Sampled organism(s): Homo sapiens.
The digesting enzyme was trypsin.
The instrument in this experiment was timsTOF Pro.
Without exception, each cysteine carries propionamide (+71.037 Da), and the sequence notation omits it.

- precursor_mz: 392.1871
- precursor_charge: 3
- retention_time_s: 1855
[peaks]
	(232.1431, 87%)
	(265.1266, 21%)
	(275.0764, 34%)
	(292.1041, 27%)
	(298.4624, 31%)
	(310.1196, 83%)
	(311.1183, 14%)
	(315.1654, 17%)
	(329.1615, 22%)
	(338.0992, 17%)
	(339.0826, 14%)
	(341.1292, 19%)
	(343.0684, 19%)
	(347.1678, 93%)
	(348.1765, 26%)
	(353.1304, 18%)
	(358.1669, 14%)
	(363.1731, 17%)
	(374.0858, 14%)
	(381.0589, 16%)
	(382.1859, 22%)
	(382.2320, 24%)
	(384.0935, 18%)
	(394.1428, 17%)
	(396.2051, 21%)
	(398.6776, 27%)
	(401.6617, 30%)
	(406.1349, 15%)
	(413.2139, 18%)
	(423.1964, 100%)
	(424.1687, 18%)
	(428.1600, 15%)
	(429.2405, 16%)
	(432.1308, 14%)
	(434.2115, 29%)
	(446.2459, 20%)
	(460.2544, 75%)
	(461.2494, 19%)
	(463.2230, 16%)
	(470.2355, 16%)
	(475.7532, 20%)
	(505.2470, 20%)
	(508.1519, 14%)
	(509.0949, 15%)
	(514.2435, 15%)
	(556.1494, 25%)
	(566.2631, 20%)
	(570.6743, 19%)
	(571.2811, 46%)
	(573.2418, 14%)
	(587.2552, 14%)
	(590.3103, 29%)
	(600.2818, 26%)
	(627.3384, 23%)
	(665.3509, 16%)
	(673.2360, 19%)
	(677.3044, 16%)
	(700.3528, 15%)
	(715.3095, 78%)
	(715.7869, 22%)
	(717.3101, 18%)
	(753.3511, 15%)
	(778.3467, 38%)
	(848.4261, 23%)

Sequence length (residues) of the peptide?
Residues: 10.

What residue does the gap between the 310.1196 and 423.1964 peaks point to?
Gap 113.0768: leucine or isoleucine (L/I), residue mass 113.0841.

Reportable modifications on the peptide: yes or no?
No reportable modification.

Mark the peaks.
232.14 y2, 347.17 y3, 460.25 y4, 310.12 b3, 423.20 b4, 715.31 b6, 329.16 y3-H2O, 571.28 y5-H2O, 848.43 y7-NH3, 292.10 b3-H2O

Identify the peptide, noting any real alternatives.
DGHLYELDGR (98%)